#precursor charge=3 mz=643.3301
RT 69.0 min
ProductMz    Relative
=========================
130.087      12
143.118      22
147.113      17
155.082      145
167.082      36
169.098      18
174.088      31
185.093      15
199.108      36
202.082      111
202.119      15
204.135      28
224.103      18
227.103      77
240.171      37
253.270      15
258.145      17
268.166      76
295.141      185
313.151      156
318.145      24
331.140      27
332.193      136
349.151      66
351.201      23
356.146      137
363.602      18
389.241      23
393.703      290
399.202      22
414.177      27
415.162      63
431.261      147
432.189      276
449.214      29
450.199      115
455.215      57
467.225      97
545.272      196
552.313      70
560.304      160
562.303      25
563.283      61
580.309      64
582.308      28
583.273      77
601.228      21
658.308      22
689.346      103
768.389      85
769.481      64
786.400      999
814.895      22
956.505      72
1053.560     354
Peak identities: 130.087: y1-NH3, 147.113: y1, 155.082: int(PG), 167.082: int(PS-H2O), 174.088: a2, 185.093: int(PS), 199.108: int(PE-CO), 202.082: b2, 204.135: y2, 227.103: int(PE), 258.145: y3-NH3, 268.166: int(PGI), 295.141: int(PSQ-H2O), 313.151: int(PSQ), 331.140: b3-H2O, 332.193: y4, 349.151: b3, 356.146: int(PEE), 393.703: y8²⁺, 431.261: y5, 432.189: b4-H2O, 450.199: b4, 455.215: int(PEEV), 467.225: int(PSQPG), 545.272: b5-H2O, 560.304: y6, 563.283: b5, 580.309: int(PSQPGI), 582.308: y12-H2O²⁺, 583.273: int(PEEVGA), 689.346: y7, 768.389: y8-H2O, 786.400: y8, 956.505: y10, 1053.560: y11
Sequence: NSFTIPSQPGIPEEVGAGK, 99%
Molecular formula: C85H134N22O29
Calculated monoisotopic mass: 1926.9687 Da
Mass error: -0.1 ppm
From protein: Titin (Ttn, A2ASS6)
Species: Mus musculus

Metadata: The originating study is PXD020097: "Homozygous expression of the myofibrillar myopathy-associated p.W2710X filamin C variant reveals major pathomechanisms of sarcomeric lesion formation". Sample: Mus musculus. Recorded for this sample: material: soleus muscle fiber sarcoplasm, laser-microdissected; extract: tryptic digest. The digest was prepared with trypsin. Mass spectrometer: Q Exactive.